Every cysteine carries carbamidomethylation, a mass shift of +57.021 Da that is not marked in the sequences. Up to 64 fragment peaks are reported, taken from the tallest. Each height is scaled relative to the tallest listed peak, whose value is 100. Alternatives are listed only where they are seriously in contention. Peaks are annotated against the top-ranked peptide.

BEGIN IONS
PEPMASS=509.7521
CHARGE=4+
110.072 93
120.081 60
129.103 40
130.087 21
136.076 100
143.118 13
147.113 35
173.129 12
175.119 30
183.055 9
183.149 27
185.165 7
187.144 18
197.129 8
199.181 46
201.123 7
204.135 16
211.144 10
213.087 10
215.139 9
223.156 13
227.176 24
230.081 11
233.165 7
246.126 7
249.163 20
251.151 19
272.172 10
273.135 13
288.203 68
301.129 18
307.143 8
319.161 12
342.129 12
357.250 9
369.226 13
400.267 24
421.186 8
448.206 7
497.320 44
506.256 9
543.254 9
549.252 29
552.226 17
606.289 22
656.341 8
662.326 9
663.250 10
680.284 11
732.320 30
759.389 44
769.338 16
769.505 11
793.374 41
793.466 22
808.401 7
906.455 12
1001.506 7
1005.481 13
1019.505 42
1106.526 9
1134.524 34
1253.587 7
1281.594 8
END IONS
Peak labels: y1+ (147.113); y3+ (400.267); y4+ (497.320); y4++ (249.163); b2+ (301.129); b4+ (543.254); b5+ (656.341); b8+ (1005.481); b9+ (1134.524); b10+ (1281.594); y1-H2O+ (129.103); y1-NH3+ (130.087); a2+ (273.135); a9+ (1106.526); internal-PDE (342.129); imm H (110.072); imm F (120.081); imm Y (136.076)
Putative peptide: HYLELHPDEFEEPPRK
Match probability: 99%
Modifications: none
Monoisotopic mass: 2034.9799 Da
Mass error: -0.3 ppm
Explained intensity: 42%
Bonds covered: 9 of 15
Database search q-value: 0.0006
Observed mass: 2034.979 Da

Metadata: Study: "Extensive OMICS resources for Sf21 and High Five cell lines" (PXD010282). Organisms in this study: Spodoptera frugiperda and Trichoplusia ni. The sample: strain: Sf21; material: cells; extract: tryptic peptides, high pH reversed-phase prefractionated; method: MaxQuant Andromeda peak list, HCD FTMS. Digest: trypsin. The software merged each recognised isotope cluster into one peak at charge 1.